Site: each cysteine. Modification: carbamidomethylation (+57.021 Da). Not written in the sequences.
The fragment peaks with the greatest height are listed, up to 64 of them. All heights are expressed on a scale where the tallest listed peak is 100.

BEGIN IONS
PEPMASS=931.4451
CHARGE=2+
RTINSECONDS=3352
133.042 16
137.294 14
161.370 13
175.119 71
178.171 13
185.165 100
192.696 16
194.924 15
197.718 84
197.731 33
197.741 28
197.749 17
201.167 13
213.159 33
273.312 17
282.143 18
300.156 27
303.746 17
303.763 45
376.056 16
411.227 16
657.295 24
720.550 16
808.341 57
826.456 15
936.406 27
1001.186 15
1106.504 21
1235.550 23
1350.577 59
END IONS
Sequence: VIEGLDEGLQGMCVGER
Chance of being right: 90%
Calculated mass: 1860.8710 Da | Bonds covered: 7 of 16 | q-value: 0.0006 | Protein: peptidylprolyl isomerase (FKBP10, A0A9L0T2S0) | Protein positions: 396-412 | Order not shown by the fragments: V1-I2, E3-L5, G8-L9, G11-E16
Fragment matches: 175.119: y1, 808.341: y7, 936.406: y8, 1106.504: y10, 1235.550: y11, 1350.577: y12, 213.159: b2, 185.165: a2, 282.143: int. IEG-H2O, 300.156: int. IEG, 133.042: imm. C(cam)

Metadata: Taxonomy: Equus caballus. Sample details: material: dental pulp of cheek tooth; extract: guanidine hydrochloride extract. The proteins were cleaved with trypsin. The instrument used was Q Exactive HF.